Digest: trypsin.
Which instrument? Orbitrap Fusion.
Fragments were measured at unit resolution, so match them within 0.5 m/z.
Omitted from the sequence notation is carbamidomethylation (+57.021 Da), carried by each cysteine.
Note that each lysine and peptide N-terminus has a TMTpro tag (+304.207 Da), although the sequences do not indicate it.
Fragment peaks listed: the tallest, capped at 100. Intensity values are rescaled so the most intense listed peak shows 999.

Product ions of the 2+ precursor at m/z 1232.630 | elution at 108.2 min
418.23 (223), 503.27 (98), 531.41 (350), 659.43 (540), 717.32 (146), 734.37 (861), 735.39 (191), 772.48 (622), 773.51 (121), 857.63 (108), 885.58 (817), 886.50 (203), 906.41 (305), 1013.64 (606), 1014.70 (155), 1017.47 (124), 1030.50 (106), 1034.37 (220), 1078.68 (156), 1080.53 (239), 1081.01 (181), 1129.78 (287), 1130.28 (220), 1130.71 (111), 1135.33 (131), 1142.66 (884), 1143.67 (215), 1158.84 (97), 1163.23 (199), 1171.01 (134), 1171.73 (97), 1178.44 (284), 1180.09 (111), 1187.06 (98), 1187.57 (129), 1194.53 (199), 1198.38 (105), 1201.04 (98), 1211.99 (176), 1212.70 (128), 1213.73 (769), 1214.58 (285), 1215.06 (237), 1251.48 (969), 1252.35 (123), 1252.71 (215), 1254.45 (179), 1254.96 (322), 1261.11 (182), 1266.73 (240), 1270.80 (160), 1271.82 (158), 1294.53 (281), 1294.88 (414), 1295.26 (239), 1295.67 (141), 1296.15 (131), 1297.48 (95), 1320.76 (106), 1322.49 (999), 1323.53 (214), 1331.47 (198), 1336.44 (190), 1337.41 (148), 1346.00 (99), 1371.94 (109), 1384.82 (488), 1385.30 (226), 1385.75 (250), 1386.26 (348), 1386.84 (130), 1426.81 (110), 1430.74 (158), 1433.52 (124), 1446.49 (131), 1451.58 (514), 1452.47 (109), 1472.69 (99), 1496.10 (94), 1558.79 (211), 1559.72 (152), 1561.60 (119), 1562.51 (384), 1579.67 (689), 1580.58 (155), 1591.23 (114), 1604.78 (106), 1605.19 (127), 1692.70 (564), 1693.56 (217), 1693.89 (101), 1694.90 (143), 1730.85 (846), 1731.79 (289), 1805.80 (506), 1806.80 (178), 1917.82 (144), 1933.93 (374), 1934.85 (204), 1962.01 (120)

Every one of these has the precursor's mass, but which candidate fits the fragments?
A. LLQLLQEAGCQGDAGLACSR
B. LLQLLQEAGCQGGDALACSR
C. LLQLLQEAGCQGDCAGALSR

C. Matching b and y ions: 23 for A, 21 for B and 25 for C.

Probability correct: 0.99
Assignments: y5 at 503.27, y7 at 734.37, y9 at 906.41, y10 at 1034.37, y11 at 1194.53, y12 at 1251.48, y13 at 1322.49, y14 at 1451.58, y15 at 1579.67, y16 at 1692.70, y17 at 1805.80, y18 at 1933.93, b1 at 418.23, b2 at 531.41, b3 at 659.43, b4 at 772.48, b5 at 885.58, b6 at 1013.64, b7 at 1142.66, b8 at 1213.73, b9 at 1270.80, b10 at 1430.74, b11 at 1558.79, b13 at 1730.85, b15 at 1962.01, y10-NH3 at 1017.47, y14-H2O at 1433.52, y15-H2O at 1561.60, a5 at 857.63, y7-NH3 or y14-H2O(2+) at 717.32, y7+i at 735.39, b4+i at 773.51, b5+i at 886.50, b6+i at 1014.70, b7+i at 1143.67, b8+i at 1214.58, y12+i at 1252.35, b9+i at 1271.82, y13+i at 1323.53, y14+i at 1452.47, b11+i at 1559.72, y15+i at 1580.58, y16+i at 1693.56, b13+i at 1731.79, y17+i at 1806.80, y18+i at 1934.85